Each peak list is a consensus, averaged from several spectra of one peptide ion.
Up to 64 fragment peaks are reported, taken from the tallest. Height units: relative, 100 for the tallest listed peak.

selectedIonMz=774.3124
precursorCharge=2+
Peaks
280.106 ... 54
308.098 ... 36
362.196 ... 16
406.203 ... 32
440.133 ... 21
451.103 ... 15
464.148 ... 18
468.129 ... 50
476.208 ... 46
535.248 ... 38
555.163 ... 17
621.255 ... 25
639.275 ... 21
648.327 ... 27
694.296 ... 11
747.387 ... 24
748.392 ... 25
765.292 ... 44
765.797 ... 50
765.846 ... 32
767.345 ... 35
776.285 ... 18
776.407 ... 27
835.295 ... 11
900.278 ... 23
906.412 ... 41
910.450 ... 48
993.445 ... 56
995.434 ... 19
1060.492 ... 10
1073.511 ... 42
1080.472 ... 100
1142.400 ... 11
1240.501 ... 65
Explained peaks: [(406.20, "y3 +QMK"), (535.25, "y4 +E"), (648.33, "y5 +L"), (906.41, "y7 +EE"), (993.45, "y8 +S"), (1080.47, "y9 +S"), (1240.50, "y10 +C[Carbamidomethyl]"), (694.30, "y11^2 +F"), (308.10, "b2 +C[Carbamidomethyl]F"), (468.13, "b3 +C[Carbamidomethyl]"), (555.16, "b4 +S"), (900.28, "b7 +SEE"), (1142.40, "b9 +LE"), (280.11, "a2"), (440.13, "a3"), (765.29, "precursor-H2O^2"), (765.80, "precursor-NH3^2")]
Likeliest peptide: C[Carbamidomethyl]FC[Carbamidomethyl]SSEELEQMK
Certainty: 99%
Modified residues: carbamidomethylation on C1 and carbamidomethylation on C3 | Stretches of unproven order: Q10-K12

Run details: The sample under study is from Zea mays. Fragmentation mode: CID.